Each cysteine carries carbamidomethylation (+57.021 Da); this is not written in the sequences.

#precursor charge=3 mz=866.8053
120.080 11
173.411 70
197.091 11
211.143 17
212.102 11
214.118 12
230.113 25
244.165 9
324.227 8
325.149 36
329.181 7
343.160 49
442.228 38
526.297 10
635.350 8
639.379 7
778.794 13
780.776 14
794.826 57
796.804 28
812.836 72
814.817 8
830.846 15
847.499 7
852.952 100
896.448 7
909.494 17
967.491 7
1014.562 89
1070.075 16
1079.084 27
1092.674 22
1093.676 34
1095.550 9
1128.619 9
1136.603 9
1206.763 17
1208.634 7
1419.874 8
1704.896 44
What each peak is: y8 = 896.448, y9 = 967.491, y10 = 1095.550, y11 = 1208.634, y17 = 1704.896, y17++ = 852.952, y18++ = 909.494, y20++ = 1014.562, y21++ = 1079.084, y22++ = 1128.619, b3 = 343.160, b4 = 442.228, y21-H2O++ = 1070.075, b2-H2O = 197.091, b3-H2O = 325.149, internal PL = 211.143, internal PGG = 212.102, internal TQ = 230.113, internal PLL = 324.227, internal TQV = 329.181
Ranking: {"[Acetyl]-ATQVEPLLPGGATLLQAEEHGGLVR": "very likely"}
Calculated monoisotopic mass: 2597.3813 Da
Explained intensity: 55%
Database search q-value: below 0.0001
Species: Homo sapiens

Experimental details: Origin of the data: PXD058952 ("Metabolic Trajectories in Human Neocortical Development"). The sample was prepared from Homo sapiens. Digestion of the proteins employed trypsin. Tandem mass spectra were obtained on Orbitrap Fusion by means of HCD fragmentation.